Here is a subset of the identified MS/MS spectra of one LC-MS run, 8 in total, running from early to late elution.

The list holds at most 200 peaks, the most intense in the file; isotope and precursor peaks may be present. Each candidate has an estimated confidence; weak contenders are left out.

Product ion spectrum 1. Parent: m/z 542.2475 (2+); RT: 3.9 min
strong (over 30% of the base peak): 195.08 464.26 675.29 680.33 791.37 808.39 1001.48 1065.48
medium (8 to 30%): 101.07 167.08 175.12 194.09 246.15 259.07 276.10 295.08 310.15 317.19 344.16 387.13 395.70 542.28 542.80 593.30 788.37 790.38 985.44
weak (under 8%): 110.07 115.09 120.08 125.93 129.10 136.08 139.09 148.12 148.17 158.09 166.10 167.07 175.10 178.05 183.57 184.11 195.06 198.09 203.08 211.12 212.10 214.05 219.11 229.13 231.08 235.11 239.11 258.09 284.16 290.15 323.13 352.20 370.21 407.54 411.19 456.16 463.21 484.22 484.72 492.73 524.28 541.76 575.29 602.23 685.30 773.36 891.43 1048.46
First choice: QM[+15.9949]QSEFAAR (99%)
Calculated monoisotopic mass: 1082.4815 Da
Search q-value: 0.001
Stretches of unproven order: Q1-M2
Annotated peaks:
m/z 175.12: y1
m/z 246.15: y2
m/z 317.19: y3
m/z 464.26: y4
m/z 593.30: y5
m/z 680.33: y6
m/z 808.39: y7
m/z 276.10: b2
m/z 158.09: y1-NH3
m/z 229.13: y2-NH3
m/z 575.29: y5-H2O
m/z 790.38: y7-H2O
m/z 791.37: y7-NH3
m/z 395.70: y7-H2O++
m/z 891.43: y8-CH4SO
m/z 212.10: b2-CH4SO
m/z 258.09: b2-H2O
m/z 259.07: b2-NH3
m/z 387.13: b3-NH3
m/z 101.07: a1
m/z 219.11: FA internal
m/z 120.08: imm F

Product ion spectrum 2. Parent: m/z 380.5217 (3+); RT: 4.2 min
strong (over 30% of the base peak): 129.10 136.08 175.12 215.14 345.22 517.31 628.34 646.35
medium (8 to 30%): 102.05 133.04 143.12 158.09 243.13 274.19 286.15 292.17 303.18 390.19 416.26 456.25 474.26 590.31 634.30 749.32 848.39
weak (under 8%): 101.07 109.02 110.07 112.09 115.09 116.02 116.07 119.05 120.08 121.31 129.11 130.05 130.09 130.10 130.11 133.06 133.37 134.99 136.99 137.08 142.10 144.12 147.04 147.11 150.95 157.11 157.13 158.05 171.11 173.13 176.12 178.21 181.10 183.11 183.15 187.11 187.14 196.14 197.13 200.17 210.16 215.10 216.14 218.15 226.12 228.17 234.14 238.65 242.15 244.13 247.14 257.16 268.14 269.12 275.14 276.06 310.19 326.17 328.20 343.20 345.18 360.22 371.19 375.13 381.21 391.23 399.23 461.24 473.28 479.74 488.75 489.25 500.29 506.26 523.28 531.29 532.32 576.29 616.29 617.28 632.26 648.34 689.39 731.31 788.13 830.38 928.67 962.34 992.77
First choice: YKVDC[+57.0215]EAVR (99%)
Calculated monoisotopic mass: 1138.5441 Da
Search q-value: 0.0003
Stretches of unproven order: none
Annotated peaks:
m/z 175.12: y1
m/z 274.19: y2
m/z 345.22: y3
m/z 474.26: y4
m/z 634.30: y5
m/z 749.32: y6
m/z 848.39: y7
m/z 488.75: y8++
m/z 292.17: b2
m/z 391.23: b3
m/z 506.26: b4
m/z 157.11: y1-H2O
m/z 158.09: y1-NH3
m/z 257.16: y2-NH3
m/z 328.20: y3-NH3
m/z 456.25: y4-H2O
m/z 616.29: y5-H2O
m/z 731.31: y6-H2O
m/z 830.38: y7-H2O
m/z 479.74: y8-H2O++
m/z 275.14: b2-NH3
m/z 343.20: KVD internal
m/z 375.13: VDC[+57.0215] internal
m/z 102.05: imm E
m/z 112.09: imm R-NH3
m/z 129.11: imm R
m/z 133.04: imm C(cam)
m/z 136.08: imm Y
m/z 137.08: imm Y isotope
m/z 176.12: y1 isotope
m/z 489.25: y8++ isotope

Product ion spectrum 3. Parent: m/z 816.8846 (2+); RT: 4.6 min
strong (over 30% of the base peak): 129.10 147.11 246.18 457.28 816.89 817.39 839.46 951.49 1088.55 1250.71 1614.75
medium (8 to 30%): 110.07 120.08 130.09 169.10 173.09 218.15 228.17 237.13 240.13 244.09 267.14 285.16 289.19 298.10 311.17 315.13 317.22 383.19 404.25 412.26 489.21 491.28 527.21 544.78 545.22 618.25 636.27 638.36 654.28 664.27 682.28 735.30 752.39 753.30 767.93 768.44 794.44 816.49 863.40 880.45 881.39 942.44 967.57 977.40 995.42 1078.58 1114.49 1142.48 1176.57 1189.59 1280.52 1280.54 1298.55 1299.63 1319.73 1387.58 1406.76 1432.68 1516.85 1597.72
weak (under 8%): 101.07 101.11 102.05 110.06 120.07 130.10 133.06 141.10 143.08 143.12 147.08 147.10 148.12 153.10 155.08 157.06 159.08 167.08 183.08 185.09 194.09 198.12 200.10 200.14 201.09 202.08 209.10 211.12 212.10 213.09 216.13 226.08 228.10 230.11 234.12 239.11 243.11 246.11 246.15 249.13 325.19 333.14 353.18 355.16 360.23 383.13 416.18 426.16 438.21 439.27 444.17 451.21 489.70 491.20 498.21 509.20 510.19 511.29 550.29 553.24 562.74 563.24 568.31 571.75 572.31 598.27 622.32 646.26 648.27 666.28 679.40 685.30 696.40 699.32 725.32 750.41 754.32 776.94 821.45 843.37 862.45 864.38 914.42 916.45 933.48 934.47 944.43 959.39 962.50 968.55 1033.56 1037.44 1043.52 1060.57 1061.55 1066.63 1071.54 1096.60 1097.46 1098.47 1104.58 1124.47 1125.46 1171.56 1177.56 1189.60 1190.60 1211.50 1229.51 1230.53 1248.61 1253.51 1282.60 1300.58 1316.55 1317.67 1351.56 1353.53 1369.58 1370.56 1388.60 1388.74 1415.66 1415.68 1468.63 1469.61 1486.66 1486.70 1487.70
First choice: EADQTHAQNFSSAVK (99%)
Calculated monoisotopic mass: 1631.7540 Da
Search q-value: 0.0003
Stretches of unproven order: E1-A2, D3-Q4
Annotated peaks:
m/z 147.11: y1
m/z 246.18: y2
m/z 317.22: y3
m/z 404.25: y4
m/z 491.28: y5
m/z 752.39: y7
m/z 880.45: y8
m/z 951.49: y9
m/z 1088.55: y10
m/z 544.78: y10++
m/z 1189.60: y11
m/z 1432.68: y13
m/z 201.09: b2
m/z 444.17: b4
m/z 545.22: b5
m/z 682.28: b6
m/z 995.42: b9
m/z 498.21: b9++
m/z 1142.48: b10
m/z 571.75: b10++
m/z 1229.51: b11
m/z 1316.55: b12
m/z 1387.58: b13
m/z 1486.66: b14
m/z 129.10: y1-H2O
m/z 130.09: y1-NH3
m/z 228.17: y2-H2O
m/z 862.45: y8-H2O
m/z 933.48: y9-H2O
m/z 934.47: y9-NH3
m/z 1299.63: y12-H2O
m/z 1415.66: y13-NH3
m/z 1486.70: y14-NH3
m/z 183.08: b2-H2O
m/z 298.10: b3-H2O
m/z 426.16: b4-H2O
m/z 527.21: b5-H2O
m/z 664.27: b6-H2O
m/z 735.30: b7-H2O
m/z 977.40: b9-H2O
m/z 489.21: b9-H2O++
m/z 489.70: b9-NH3++
m/z 1124.47: b10-H2O
m/z 1125.46: b10-NH3
m/z 562.74: b10-H2O++
m/z 563.24: b10-NH3++
m/z 1211.50: b11-H2O
m/z 1298.55: b12-H2O
m/z 1369.58: b13-H2O
m/z 1370.56: b13-NH3
m/z 685.30: b13-H2O++
m/z 1469.61: b14-NH3
m/z 102.05: a1
m/z 173.09: a2
m/z 654.28: a6
m/z 1114.49: a10
m/z 159.08: SA internal
m/z 200.10: AQ internal
m/z 209.10: HA internal
m/z 211.12: TH-CO internal
m/z 228.10: SSA-H2O internal
m/z 230.11: QT internal
m/z 239.11: TH internal
m/z 243.11: QN internal
m/z 244.09: DQ internal
m/z 246.11: SSA internal
m/z 315.13: ADQ internal
m/z 438.21: QTHA internal
m/z 451.21: HAQN internal
m/z 101.07: imm Q
m/z 101.11: imm K
m/z 110.07: imm H
m/z 120.08: imm F
m/z 130.10: y1-H2O isotope
m/z 148.12: y1 isotope
m/z 1190.60: y11 isotope
m/z 1487.70: y14-NH3 isotope

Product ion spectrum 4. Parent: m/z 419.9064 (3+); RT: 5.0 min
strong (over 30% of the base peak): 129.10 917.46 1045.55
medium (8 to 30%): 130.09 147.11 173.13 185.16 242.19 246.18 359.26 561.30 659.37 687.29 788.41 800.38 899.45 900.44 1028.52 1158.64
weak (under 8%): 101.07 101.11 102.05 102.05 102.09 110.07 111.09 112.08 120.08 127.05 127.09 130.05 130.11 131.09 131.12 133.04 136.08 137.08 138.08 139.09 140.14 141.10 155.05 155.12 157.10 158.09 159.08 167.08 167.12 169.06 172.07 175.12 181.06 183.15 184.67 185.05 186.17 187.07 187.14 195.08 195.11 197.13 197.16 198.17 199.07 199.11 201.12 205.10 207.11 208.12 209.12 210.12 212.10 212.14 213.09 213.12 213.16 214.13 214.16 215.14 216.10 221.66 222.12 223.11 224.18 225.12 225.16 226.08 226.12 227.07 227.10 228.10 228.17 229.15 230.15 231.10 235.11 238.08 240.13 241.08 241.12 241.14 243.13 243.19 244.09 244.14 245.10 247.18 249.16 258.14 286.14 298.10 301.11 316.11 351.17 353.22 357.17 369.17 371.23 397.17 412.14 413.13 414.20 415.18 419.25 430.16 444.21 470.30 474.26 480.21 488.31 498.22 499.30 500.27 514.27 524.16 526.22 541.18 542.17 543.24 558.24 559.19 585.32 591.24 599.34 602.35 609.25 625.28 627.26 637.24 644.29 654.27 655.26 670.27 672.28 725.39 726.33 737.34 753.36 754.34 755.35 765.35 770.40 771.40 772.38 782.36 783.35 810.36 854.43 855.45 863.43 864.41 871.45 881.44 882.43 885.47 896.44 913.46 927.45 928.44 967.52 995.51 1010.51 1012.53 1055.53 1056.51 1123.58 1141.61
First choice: VLKEEGNELVK (99%)
Calculated monoisotopic mass: 1256.6976 Da
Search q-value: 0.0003
Stretches of unproven order: none
Annotated peaks:
m/z 147.11: y1
m/z 246.18: y2
m/z 359.26: y3
m/z 488.31: y4
m/z 602.35: y5
m/z 659.37: y6
m/z 788.41: y7
m/z 917.46: y8
m/z 1045.55: y9
m/z 1158.64: y10
m/z 213.16: b2
m/z 470.30: b4
m/z 599.34: b5
m/z 770.40: b7
m/z 899.45: b8
m/z 1012.53: b9
m/z 129.10: y1-H2O
m/z 130.09: y1-NH3
m/z 228.17: y2-H2O
m/z 229.15: y2-NH3
m/z 585.32: y5-NH3
m/z 900.44: y8-NH3
m/z 1028.52: y9-NH3
m/z 514.27: y9-H2O++
m/z 1141.61: y10-NH3
m/z 881.44: b8-H2O
m/z 882.43: b8-NH3
m/z 995.51: b9-NH3
m/z 185.16: a2
m/z 871.45: a8
m/z 159.08: EG-CO internal
m/z 169.06: EG-H2O internal
m/z 172.07: GN internal
m/z 187.07: EG internal
m/z 215.14: EL-CO internal
m/z 216.10: NE-CO internal
m/z 225.12: EL-H2O internal
m/z 226.08: NE-H2O internal
m/z 230.15: KE-CO internal
m/z 240.13: KE-H2O internal
m/z 242.19: LK internal
m/z 243.13: EL internal
m/z 244.09: NE internal
m/z 258.14: KE internal
m/z 298.10: EEG-H2O internal
m/z 301.11: EGN internal
m/z 316.11: EEG internal
m/z 353.22: LKE-H2O internal
m/z 357.17: NEL internal
m/z 371.23: LKE internal
m/z 414.20: GNEL internal
m/z 430.16: EEGN internal
m/z 444.21: KEEG internal
m/z 500.27: LKEE internal
m/z 101.11: imm K
m/z 102.05: imm E
m/z 130.11: y1-H2O isotope
m/z 131.09: y1-NH3 isotope
m/z 186.17: a2 isotope
m/z 214.16: b2 isotope
m/z 243.19: LK internal isotope
m/z 244.14: EL internal isotope
m/z 245.10: NE internal isotope
m/z 247.18: y2 isotope

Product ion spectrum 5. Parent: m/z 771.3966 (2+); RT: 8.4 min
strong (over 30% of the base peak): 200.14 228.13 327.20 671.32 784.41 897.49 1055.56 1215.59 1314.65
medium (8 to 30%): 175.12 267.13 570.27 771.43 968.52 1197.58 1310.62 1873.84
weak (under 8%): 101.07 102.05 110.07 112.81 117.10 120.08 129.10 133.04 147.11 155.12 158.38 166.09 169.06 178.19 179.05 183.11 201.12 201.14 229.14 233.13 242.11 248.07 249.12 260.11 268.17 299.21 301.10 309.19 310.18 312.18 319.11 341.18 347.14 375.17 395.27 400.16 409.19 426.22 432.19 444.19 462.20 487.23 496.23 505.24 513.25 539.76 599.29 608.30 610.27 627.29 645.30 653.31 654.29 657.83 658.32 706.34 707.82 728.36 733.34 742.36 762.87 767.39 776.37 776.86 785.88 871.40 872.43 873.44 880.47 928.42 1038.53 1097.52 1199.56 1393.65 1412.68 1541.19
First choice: NLVC[+57.0215]SALLTGSNHR (99%)
Calculated monoisotopic mass: 1540.7780 Da
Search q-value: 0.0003
Stretches of unproven order: N1-L2
Annotated peaks:
m/z 175.12: y1
m/z 312.18: y2
m/z 426.22: y3
m/z 513.25: y4
m/z 570.27: y5
m/z 671.32: y6
m/z 784.41: y7
m/z 897.49: y8
m/z 968.52: y9
m/z 1055.56: y10
m/z 1215.59: y11
m/z 608.30: y11++
m/z 1314.65: y12
m/z 657.83: y12++
m/z 228.13: b2
m/z 327.20: b3
m/z 487.23: b4
m/z 645.30: b6
m/z 409.19: y3-NH3
m/z 496.23: y4-NH3
m/z 653.31: y6-H2O
m/z 654.29: y6-NH3
m/z 767.39: y7-NH3
m/z 880.47: y8-NH3
m/z 1038.53: y10-NH3
m/z 1197.58: y11-H2O
m/z 599.29: y11-H2O++
m/z 309.19: b3-H2O
m/z 310.18: b3-NH3
m/z 627.29: b6-H2O
m/z 200.14: a2
m/z 299.21: a3
m/z 248.07: C[+57.0215]S internal
m/z 260.11: VC[+57.0215] internal
m/z 301.10: C[+57.0215]SA-H2O internal
m/z 319.11: C[+57.0215]SA internal
m/z 347.14: VC[+57.0215]S internal
m/z 432.19: C[+57.0215]SAL internal
m/z 110.07: imm H
m/z 133.04: imm C(cam)
m/z 201.14: a2 isotope
m/z 229.14: b2 isotope

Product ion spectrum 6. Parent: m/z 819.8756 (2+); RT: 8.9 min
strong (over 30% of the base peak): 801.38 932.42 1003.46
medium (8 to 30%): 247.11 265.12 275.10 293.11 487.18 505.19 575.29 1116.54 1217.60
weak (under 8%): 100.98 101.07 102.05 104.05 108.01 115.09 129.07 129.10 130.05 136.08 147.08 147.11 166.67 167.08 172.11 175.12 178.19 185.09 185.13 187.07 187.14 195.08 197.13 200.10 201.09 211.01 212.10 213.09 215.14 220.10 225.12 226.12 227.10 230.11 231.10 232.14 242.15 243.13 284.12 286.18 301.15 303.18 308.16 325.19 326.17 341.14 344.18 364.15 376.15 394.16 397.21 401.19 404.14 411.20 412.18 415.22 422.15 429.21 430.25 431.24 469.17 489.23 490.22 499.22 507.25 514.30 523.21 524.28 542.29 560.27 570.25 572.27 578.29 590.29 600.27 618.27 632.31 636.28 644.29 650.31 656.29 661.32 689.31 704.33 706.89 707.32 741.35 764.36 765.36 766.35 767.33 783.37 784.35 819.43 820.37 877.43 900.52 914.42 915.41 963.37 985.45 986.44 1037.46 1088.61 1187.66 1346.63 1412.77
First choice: EYETLAMPEGSQAGR (99%)
Calculated monoisotopic mass: 1637.7355 Da
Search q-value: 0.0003
Stretches of unproven order: E1-Y2, G10-S11
Annotated peaks:
m/z 175.12: y1
m/z 232.14: y2
m/z 303.18: y3
m/z 431.24: y4
m/z 575.29: y6
m/z 704.33: y7
m/z 801.38: y8
m/z 401.19: y8++
m/z 932.42: y9
m/z 1003.46: y10
m/z 1116.54: y11
m/z 1217.60: y12
m/z 1346.63: y13
m/z 293.11: b2
m/z 422.15: b3
m/z 523.21: b4
m/z 636.28: b5
m/z 707.32: b6
m/z 783.37: y8-H2O
m/z 784.35: y8-NH3
m/z 914.42: y9-H2O
m/z 985.45: y10-H2O
m/z 986.44: y10-NH3
m/z 275.10: b2-H2O
m/z 404.14: b3-H2O
m/z 505.19: b4-H2O
m/z 618.27: b5-H2O
m/z 689.31: b6-H2O
m/z 102.05: a1
m/z 265.12: a2
m/z 394.16: a3
m/z 129.07: AG internal
m/z 172.11: QA-CO internal
m/z 185.13: LA internal
m/z 187.07: EG internal
m/z 187.14: TL-CO internal
m/z 197.13: TL-H2O internal
m/z 200.10: QA internal
m/z 213.09: ET-H2O internal
m/z 215.14: TL internal
m/z 227.10: PE internal
m/z 231.10: ET internal
m/z 284.12: PEG internal
m/z 286.18: TLA internal
m/z 326.17: ETL-H2O internal
m/z 344.18: ETL internal
m/z 415.22: ETLA internal
m/z 499.22: PEGSQ internal
m/z 570.25: PEGSQA internal
m/z 101.07: imm Q
m/z 104.05: imm M
m/z 136.08: imm Y

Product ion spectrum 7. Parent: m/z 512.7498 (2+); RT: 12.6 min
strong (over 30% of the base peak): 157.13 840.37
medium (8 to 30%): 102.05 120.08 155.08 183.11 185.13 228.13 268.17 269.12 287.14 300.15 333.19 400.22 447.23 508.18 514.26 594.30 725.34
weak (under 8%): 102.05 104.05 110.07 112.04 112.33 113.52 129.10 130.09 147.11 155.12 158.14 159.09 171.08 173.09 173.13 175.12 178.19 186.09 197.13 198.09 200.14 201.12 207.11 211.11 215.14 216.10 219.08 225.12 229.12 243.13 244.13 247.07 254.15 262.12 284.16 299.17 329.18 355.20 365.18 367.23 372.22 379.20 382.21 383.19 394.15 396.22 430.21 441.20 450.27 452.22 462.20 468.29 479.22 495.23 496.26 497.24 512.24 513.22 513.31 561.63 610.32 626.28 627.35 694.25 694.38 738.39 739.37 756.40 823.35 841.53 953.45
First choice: ALDMFNWK (99%)
Calculated monoisotopic mass: 1023.4848 Da
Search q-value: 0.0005
Stretches of unproven order: none
Annotated peaks:
m/z 147.11: y1
m/z 333.19: y2
m/z 447.23: y3
m/z 594.30: y4
m/z 725.34: y5
m/z 840.37: y6
m/z 953.45: y7
m/z 185.13: b2
m/z 300.15: b3
m/z 129.10: y1-H2O
m/z 130.09: y1-NH3
m/z 430.21: y3-NH3
m/z 157.13: a2
m/z 201.12: LD-CO internal
m/z 219.08: DM-CO internal
m/z 229.12: LD internal
m/z 247.07: DM internal
m/z 262.12: FN internal
m/z 508.18: DMFN internal
m/z 104.05: imm M
m/z 120.08: imm F
m/z 159.09: imm W
m/z 158.14: a2 isotope

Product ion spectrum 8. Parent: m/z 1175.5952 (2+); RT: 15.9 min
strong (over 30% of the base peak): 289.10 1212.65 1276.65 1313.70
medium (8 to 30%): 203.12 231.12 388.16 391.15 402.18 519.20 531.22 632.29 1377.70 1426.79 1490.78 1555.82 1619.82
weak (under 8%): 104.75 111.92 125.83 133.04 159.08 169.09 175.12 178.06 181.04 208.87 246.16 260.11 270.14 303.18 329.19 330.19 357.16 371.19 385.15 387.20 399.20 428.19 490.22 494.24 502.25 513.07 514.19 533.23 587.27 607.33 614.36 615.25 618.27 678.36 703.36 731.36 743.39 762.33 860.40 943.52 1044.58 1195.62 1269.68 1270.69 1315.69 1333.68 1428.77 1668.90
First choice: VMVC[+57.0215]QLEITPATSLEALTM[+15.9949]AR (99%)
Calculated monoisotopic mass: 2349.1742 Da
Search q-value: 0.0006
Stretches of unproven order: V1-M2, P10-E15, T18-M19
Annotated peaks:
m/z 175.12: y1
m/z 246.16: y2
m/z 494.24: y4
m/z 607.33: y5
m/z 678.36: y6
m/z 1276.65: y12
m/z 1377.70: y13
m/z 1490.78: y14
m/z 1619.82: y15
m/z 231.12: b2
m/z 330.19: b3
m/z 490.22: b4
m/z 618.27: b5
m/z 731.36: b6
m/z 860.40: b7
m/z 329.19: y3-CH4SO
m/z 614.36: y6-CH4SO
m/z 943.52: y9-CH4SO
m/z 1212.65: y12-CH4SO
m/z 1313.70: y13-CH4SO
m/z 1426.79: y14-CH4SO
m/z 203.12: a2
m/z 703.36: a6
m/z 270.14: TPA internal
m/z 371.19: QLE internal
m/z 388.16: VC[+57.0215]Q internal
m/z 391.15: MVC[+57.0215] internal
m/z 402.18: C[+57.0215]QL internal
m/z 519.20: MVC[+57.0215]Q internal
m/z 531.22: C[+57.0215]QLE internal
m/z 133.04: imm C(cam)

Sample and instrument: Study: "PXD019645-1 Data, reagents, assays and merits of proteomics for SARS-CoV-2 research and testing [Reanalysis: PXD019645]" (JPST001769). Proteins were cut into peptides with trypsin. Source instrument: Orbitrap Fusion Lumos.